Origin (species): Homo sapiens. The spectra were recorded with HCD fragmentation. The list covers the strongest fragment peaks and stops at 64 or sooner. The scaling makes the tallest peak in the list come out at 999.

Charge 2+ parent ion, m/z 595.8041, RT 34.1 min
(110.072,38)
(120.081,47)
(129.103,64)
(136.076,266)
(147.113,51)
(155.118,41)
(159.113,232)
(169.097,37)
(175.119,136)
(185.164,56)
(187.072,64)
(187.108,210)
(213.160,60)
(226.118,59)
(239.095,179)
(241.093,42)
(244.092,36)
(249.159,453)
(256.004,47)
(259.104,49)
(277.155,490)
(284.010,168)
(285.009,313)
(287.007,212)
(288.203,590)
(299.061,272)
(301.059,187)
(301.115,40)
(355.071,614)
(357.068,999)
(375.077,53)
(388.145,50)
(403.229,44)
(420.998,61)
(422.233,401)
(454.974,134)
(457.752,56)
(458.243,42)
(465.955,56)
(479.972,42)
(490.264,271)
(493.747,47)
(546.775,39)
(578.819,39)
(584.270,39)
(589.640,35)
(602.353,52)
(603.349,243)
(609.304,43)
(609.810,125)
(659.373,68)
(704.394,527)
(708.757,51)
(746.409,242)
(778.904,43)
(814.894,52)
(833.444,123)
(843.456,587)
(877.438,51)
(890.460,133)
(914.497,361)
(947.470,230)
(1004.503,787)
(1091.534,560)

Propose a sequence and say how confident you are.
VSGGGETLSDIR
Probability correct: 0.99

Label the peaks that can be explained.
159.113 is a(2) | 169.097 is b(2)-H2O | 175.119 is y(1) | 187.108 is b(2) | 226.118 is b(3)-H2O | 244.092 is internal GGE | 259.104 is internal SGGG | 288.203 is y(2) | 301.115 is internal GGGE | 403.229 is y(3) | 490.264 is y(4) | 493.747 is y(10)-H2O(2+) | 603.349 is y(5) | 704.394 is y(6) | 833.444 is y(7) | 890.460 is y(8) | 947.470 is y(9) | 1004.503 is y(10) | 1091.534 is y(11)

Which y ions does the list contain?
y1, y2, y3, y4, y5, y6, y7, y8, y9, y10 and y11.